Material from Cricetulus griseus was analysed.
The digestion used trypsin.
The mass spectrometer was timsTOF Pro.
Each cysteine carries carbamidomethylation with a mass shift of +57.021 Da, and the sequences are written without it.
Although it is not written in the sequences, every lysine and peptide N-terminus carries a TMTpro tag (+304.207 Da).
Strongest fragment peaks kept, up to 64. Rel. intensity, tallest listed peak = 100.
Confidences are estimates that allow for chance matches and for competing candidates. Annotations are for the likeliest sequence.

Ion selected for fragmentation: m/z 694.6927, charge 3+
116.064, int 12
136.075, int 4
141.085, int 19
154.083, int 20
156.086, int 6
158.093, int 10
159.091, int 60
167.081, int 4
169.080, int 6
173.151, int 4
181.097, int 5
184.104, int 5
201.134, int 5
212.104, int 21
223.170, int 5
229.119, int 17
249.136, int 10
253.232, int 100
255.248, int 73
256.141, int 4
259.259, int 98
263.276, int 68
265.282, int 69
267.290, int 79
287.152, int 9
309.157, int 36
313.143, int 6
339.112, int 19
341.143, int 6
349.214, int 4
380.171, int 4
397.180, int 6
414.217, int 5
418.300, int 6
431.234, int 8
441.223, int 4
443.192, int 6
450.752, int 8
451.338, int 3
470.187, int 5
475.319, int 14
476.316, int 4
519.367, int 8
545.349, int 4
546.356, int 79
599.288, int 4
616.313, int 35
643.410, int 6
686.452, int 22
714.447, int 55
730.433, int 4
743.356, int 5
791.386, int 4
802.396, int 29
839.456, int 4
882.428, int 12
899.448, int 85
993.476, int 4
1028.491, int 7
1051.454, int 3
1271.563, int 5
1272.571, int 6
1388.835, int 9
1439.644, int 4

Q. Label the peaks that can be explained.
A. y(7) at 899.45 | b(3) at 546.36 | Imm-W at 159.09 | b(5) at 714.45 | y(5) at 616.31 | y(6) at 802.40 | a(5) at 686.45 | internal PGG at 212.10 | b(2) at 475.32 | y(7)-NH3 at 882.43 | y(1)-NH3 at 158.09 | y(3) at 431.23 | y(8) at 1028.49 | internal PGGE at 341.14 | b(4) at 643.41 | b(1) at 418.30 | y(11) 13C at 1272.57 | internal PGGEE at 470.19 | y(11) at 1271.56 | y(5)-NH3 at 599.29

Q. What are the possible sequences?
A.
* LGAPAPGGEEPWGQQQR (very strong)